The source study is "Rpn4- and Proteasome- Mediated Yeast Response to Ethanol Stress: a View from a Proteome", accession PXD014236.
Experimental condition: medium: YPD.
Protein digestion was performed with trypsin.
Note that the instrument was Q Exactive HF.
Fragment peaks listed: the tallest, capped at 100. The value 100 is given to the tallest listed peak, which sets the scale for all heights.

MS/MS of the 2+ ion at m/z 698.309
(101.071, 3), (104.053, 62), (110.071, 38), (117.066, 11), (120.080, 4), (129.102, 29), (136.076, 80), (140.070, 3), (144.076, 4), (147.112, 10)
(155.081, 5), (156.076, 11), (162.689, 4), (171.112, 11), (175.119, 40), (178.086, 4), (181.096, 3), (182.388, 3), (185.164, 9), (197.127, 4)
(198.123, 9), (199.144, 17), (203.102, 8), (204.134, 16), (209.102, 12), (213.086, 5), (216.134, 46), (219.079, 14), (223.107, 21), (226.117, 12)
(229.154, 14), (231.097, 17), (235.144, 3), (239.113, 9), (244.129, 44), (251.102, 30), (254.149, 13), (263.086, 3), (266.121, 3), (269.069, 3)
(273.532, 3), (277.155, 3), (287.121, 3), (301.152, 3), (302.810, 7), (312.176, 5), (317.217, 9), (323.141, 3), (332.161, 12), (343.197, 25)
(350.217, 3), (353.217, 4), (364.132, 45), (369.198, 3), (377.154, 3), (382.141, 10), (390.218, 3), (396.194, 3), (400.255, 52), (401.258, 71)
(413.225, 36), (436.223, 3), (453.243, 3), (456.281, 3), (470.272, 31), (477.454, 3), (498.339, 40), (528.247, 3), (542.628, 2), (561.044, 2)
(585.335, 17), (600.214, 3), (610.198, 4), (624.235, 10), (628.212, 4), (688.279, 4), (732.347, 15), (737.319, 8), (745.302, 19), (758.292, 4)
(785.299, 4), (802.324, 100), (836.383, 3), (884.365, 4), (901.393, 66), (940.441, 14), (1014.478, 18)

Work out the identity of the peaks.
175.119 y1, 312.176 y2, 413.225 y3, 528.247 y4, 688.279 y5, 745.302 y6, 802.324 y7, 901.393 y8, 1014.478 y9, 251.102 b2, 382.141 b3, 396.194 y3-NH3, 785.299 y7-NH3, 884.365 y8-NH3, 364.132 b3-H2O, 223.107 a2, 219.079 int(SM), 239.113 int(TH), 332.161 int(SML), 104.053 imm(M), 110.071 imm(H), 136.076 imm(Y)

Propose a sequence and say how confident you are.
* YSMLVGGC(+57.02)DTHR	0.99

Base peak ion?
Peak m/z 802.324 -> y7: the last 7 residues (GGCDTHR), charge 1+.

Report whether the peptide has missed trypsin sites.
The peptide contains none.

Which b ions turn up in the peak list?
b2 and b3.

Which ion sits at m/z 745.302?
The signal at m/z 745.302 is annotated y6: the last 6 residues (GCDTHR), charge 1+.